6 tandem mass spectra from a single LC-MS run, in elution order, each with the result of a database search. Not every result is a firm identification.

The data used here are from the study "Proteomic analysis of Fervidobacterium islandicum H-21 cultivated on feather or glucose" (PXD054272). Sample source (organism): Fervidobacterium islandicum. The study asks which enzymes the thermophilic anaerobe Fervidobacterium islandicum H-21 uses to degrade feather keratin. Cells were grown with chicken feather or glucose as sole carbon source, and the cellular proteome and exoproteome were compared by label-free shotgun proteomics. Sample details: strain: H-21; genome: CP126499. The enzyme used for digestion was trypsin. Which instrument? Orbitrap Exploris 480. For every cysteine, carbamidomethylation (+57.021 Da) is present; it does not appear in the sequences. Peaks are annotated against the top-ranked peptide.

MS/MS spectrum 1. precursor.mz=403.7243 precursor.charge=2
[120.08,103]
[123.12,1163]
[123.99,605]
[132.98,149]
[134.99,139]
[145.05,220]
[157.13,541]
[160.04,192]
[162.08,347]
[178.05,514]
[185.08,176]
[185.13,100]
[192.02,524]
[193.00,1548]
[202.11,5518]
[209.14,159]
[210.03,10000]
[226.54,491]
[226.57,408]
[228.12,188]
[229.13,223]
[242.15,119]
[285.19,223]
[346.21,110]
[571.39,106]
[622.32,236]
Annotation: 120.08 (imm(F)), 157.13 (a2), 185.13 (b2), 229.13 (y4-H2O 2+), 346.21 (y3), 622.32 (y5)
Peptide: AIFEAQK
Match confidence: 75%
Other possibilities: something else, 25%

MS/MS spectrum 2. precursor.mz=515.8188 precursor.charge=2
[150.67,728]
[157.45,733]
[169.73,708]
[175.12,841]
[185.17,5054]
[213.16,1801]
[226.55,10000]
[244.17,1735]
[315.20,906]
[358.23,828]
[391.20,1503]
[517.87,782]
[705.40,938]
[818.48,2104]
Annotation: 185.17 (a2), 213.16 (b2), 244.17 (y2), 315.20 (y3), 391.20 (int LNY), 705.40 (y6), 818.48 (y7)
Peptide: LVLNYLAPK
Match confidence: 99%
Chemical formula: C50H83N11O12; Explained intensity: 49%; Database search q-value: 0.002

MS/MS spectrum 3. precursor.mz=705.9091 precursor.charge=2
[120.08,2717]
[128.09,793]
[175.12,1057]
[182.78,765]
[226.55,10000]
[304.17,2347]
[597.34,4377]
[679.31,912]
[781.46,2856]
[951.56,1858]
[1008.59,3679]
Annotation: 120.08 (imm(F)), 175.12 (y1), 304.17 (b3), 597.34 (y5), 781.46 (y7), 951.56 (y9), 1008.59 (b11)
Peptide: VGFVGGIAIPPVER
Match confidence: 90%
Chemical formula: C66H107N17O17; Explained intensity: 60%; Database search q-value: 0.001

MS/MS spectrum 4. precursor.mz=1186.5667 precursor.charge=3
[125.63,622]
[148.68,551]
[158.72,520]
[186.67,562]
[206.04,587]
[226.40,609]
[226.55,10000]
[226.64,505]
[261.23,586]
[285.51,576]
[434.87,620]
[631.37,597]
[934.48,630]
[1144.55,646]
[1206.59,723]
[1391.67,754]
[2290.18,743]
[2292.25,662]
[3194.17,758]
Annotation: 631.37 (y5), 1206.59 (y11), 1391.67 (y13)
Peptide: NSSVTATNSGNYPYVGGLIGDVNADTGSTNPM[Oxidation]IVR
Match confidence: 60%
Other possibilities: something else, 40%

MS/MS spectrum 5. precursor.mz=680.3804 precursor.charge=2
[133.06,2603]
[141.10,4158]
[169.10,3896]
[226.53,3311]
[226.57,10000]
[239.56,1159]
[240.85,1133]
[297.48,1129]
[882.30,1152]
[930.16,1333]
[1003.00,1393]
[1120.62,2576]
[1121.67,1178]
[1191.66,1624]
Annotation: 141.10 (a2), 169.10 (b2), 1120.62 (y10), 1191.66 (y11)
Peptide: APATFDELIALAK
Match confidence: 60%
Other possibilities: something else, 40%

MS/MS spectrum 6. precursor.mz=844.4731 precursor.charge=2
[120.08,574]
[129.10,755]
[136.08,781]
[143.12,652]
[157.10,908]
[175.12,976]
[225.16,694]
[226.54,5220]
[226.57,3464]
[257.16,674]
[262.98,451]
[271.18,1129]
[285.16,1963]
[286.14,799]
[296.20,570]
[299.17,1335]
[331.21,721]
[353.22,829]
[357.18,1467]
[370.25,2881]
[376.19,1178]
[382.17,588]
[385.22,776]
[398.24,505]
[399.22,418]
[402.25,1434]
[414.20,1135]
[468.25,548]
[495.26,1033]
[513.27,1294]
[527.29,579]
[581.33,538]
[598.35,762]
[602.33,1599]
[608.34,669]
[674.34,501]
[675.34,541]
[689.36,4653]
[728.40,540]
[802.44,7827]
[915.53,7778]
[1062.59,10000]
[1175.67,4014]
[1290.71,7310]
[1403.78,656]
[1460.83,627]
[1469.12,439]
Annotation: 120.08 (imm(F)), 129.10 (a2), 157.10 (b2), 175.12 (y1), 257.16 (y2-NH3), 285.16 (b4), 286.14 (int GID), 299.17 (int GAGI), 331.21 (y3), 357.18 (int AGID), 370.25 (a5), 376.19 (int DLF), 385.22 (y4-NH3), 398.24 (b5), 399.22 (int GIDL), 402.25 (y4), 495.26 (b6-H2O), 513.27 (b6), 602.33 (y6), 608.34 (b7-H2O), 689.36 (y7), 802.44 (y8), 915.53 (y9), 1062.59 (y10), 1175.67 (y11), 1290.71 (y12), 1403.78 (y13)
Peptide: VGAGIDLFILSAEAGVR
Match confidence: 99%
Chemical formula: C76H126N20O23; Explained intensity: 76%; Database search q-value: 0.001